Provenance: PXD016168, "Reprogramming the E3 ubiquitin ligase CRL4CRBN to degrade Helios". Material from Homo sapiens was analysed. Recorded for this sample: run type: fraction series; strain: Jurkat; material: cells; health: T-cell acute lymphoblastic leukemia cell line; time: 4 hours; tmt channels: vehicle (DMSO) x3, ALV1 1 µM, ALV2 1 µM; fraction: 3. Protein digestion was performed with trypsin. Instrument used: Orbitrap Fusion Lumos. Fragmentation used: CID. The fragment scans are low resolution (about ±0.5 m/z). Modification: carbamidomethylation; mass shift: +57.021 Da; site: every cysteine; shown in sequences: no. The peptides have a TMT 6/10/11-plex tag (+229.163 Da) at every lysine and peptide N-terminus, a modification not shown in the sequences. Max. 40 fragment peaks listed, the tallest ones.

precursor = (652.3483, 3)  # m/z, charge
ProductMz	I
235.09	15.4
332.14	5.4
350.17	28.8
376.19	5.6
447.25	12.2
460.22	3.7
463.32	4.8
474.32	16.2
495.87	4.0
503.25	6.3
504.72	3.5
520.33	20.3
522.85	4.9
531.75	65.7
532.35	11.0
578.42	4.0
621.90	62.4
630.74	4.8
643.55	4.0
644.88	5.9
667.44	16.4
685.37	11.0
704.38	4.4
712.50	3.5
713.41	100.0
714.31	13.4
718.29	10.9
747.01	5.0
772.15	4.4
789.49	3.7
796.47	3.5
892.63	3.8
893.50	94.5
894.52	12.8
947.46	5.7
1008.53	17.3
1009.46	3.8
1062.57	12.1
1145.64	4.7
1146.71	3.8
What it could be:
#1 EGSPIPHDPEFGSK - 0.99
Mass error: +1.5 ppm
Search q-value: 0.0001
Taxon: Homo sapiens
Measured neutral mass: 1954.023 Da
Residues the ladder does not order: E1-S3, P4-I5
Peak labels: 376.19 is y1 | 463.32 is y2 | 474.32 is b7 2+ | 495.87 is y7-H2O 2+ | 503.25 is b3 | 504.72 is y7 2+ | 520.33 is y3 | 522.85 is b8-H2O 2+ | 531.75 is b8 2+ | 621.90 is y9 2+ | 644.88 is b10 2+ | 667.44 is y4 | 685.37 is a5 | 713.41 is b5 | 714.31 is b5 13C | 747.01 is b12 2+ | 796.47 is y5 | 893.50 is y6 | 894.52 is y6 13C | 947.46 is b7 | 1008.53 is y7 | 1009.46 is y7 13C | 1062.57 is b8 | 1145.64 is y8 | 1146.71 is y8 13C